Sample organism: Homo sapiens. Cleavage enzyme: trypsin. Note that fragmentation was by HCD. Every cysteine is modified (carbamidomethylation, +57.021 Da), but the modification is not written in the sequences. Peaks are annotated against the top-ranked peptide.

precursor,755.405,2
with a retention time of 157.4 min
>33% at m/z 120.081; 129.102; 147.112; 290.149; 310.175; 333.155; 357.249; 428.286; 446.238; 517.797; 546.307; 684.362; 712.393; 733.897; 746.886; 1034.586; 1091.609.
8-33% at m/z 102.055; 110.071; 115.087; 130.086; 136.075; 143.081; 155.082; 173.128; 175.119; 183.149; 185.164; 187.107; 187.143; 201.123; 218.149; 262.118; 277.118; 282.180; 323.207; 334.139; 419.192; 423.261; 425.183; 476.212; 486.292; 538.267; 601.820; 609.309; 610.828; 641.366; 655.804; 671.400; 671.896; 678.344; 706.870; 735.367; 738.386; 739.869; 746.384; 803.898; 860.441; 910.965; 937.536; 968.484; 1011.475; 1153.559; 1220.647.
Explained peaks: y1 = 147.11, y3 = 357.25, y4 = 486.29, y6 = 712.39, y8 = 937.54, y9 = 1034.59, y9(2+) = 517.80, y10 = 1091.61, y10(2+) = 546.31, y11 = 1220.65, y11(2+) = 610.83, y12(2+) = 684.36, b1 = 143.08, b2 = 290.15, b3 = 419.19, b4 = 476.21, b10 = 1153.56, y1-H2O = 129.10, y1-NH3 = 130.09, y11-H2O(2+) = 601.82, a1 = 115.09, parent-NH3(2+) = 746.89, internal GP = 155.08, internal FE = 277.12, internal PPK = 323.21, internal FEG = 334.14, internal PPKPEE = 678.34, imm(E) = 102.06, imm(F) = 120.08
Potential peptides:
#1 [Carbamyl]-VFEGPPKPEEPLK 0.90
Chemical formula: C70H108N16O21
Organism: Homo sapiens
Neutral mass: 1508.795 Da
Residues the ladder does not order: P6-K7, P8-E9, P11-L12